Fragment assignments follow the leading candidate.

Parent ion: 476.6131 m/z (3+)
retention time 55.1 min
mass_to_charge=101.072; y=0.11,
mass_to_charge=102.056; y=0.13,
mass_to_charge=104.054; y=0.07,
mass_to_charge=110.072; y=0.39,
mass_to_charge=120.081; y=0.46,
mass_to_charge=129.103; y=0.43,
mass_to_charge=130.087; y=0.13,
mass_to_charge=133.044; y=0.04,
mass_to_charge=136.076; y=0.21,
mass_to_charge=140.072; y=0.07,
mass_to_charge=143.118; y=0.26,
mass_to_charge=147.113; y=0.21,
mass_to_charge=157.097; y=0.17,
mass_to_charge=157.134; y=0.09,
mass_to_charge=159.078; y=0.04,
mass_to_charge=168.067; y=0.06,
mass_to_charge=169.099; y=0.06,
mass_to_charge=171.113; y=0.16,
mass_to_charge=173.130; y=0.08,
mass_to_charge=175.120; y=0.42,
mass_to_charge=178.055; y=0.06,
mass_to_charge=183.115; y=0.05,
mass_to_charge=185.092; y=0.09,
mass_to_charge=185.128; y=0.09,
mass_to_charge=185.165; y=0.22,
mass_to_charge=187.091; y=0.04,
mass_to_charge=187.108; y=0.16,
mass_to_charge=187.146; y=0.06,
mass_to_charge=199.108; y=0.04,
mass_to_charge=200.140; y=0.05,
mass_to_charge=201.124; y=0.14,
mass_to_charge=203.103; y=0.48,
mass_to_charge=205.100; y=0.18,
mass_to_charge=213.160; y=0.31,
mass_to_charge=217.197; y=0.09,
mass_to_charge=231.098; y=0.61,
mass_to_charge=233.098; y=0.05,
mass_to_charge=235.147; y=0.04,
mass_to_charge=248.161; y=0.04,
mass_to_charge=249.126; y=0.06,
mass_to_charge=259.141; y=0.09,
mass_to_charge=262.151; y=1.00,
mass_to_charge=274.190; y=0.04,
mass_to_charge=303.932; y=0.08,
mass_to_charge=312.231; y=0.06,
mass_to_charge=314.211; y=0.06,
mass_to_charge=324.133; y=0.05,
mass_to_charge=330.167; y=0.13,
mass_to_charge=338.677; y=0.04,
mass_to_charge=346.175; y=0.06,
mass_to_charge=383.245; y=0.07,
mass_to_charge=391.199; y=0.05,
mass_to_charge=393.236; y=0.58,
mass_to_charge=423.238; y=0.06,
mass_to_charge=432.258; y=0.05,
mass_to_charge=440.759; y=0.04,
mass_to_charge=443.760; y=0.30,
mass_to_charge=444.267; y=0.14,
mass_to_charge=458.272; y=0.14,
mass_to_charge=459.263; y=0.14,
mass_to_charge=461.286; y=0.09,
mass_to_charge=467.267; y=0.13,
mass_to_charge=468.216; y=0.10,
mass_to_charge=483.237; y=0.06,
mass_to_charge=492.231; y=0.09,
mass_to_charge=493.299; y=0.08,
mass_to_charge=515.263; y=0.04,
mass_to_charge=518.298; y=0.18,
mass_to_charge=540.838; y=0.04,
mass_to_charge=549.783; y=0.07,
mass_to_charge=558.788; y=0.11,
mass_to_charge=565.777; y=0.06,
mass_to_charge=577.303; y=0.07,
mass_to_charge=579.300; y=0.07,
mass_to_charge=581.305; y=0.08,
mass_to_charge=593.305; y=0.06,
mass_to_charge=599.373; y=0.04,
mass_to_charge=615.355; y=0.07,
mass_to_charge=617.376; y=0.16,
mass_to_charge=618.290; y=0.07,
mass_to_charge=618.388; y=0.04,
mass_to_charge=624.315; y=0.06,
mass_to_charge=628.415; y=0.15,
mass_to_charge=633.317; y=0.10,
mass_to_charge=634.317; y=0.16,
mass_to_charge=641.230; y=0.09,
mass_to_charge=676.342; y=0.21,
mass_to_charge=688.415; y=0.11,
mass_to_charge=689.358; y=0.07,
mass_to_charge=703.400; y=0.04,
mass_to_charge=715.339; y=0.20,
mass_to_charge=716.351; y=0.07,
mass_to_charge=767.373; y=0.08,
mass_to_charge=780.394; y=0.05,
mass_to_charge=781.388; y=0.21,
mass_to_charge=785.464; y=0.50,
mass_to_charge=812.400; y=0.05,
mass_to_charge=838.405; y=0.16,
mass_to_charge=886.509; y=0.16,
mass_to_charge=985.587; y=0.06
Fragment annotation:
175.120	y1
461.286	y4
617.376	y6
688.415	y7
785.464	y8
393.236	y8++
886.509	y9
443.760	y9++
985.587	y10
493.299	y10++
599.373	y12++
231.098	b2
330.167	b3
540.838	y11-H2O++
203.103	a2
312.231	VLV internal
314.211	LVT internal
102.056	imm E
Call: TEVLVTPAGVASKR
Posterior probability: 0.99
PTMs: none
Precursor error: +2.2 ppm
Explained intensity: 29%
Bond coverage: 9 of 13
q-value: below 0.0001
Source protein: Ladinin-1 (Lad1, P57016)
Residues: 440-453
Protein's organism: Mus musculus
Order not shown by the fragments: T1-E2, G9-V10, A11-K13

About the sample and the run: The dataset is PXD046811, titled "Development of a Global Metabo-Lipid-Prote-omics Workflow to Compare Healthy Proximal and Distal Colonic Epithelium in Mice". The sample was taken from Mus musculus. enzyme=trypsin. Instrument: Q Exactive HF-X, HCD.